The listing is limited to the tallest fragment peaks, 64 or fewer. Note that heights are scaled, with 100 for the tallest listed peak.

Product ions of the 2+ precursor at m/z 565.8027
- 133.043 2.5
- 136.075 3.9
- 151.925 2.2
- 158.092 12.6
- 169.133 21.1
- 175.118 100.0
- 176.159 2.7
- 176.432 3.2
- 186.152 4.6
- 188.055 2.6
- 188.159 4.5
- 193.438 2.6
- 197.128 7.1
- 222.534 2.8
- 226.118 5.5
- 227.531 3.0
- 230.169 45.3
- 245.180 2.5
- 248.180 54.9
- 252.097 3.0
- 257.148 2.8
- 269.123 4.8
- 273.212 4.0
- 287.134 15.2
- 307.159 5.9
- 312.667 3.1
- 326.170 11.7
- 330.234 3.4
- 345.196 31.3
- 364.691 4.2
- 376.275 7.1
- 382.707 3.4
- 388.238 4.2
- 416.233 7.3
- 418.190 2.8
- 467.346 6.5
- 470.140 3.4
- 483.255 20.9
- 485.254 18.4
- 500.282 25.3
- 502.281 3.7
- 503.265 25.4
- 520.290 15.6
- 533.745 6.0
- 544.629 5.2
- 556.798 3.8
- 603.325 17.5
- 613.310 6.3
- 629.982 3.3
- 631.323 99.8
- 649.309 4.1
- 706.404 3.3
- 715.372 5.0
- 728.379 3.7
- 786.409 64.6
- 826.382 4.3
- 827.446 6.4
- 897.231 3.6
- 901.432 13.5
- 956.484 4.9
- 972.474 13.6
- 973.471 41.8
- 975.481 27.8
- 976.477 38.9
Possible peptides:
1. [TMT6plex]-DASQPVER: 99%
Mods: a TMT 6/10/11-plex tag on the N-terminus | Elemental formula: C44[13C]4H80N13[15N]O17 | Calculated mass: 1129.5930 Da | Precursor mass error: -1.9 ppm | Intensity explained: 63% | Backbone bonds with an ion: 7 of 7 | Taxon: Homo sapiens | Measured neutral mass: 1129.591 Da
Interpreted peaks:
- y1-NH3, 158.092
- internal-PV-CO, 169.133
- y1, 175.118
- internal-PV, 197.128
- internal-QP, 226.118
- whole tag, 230.169
- y2-NH3, 287.134
- internal-PVE, 326.170
- b1, 345.196
- a2, 388.238
- b2, 416.233
- y4-NH3, 483.255
- b3-H2O, 485.254
- y4, 500.282
- b3, 503.265
- precursor-H2O++, 556.798
- a4, 603.325
- b4-H2O, 613.310
- b4, 631.323
- y6, 715.372
- b5, 728.379
- y7, 786.409
- b6, 827.446
- b7, 956.484

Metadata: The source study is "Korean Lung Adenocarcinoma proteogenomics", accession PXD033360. Organism: Homo sapiens. The sample: material: lung tissue; clinical group: never-smoker lung adenocarcinoma without EGFR or ALK alteration; extract: tryptic peptides, high-pH reversed-phase fraction, global proteome; fraction: 1. Protease: trypsin. MS2 spectra: HCD, acquired on Q Exactive.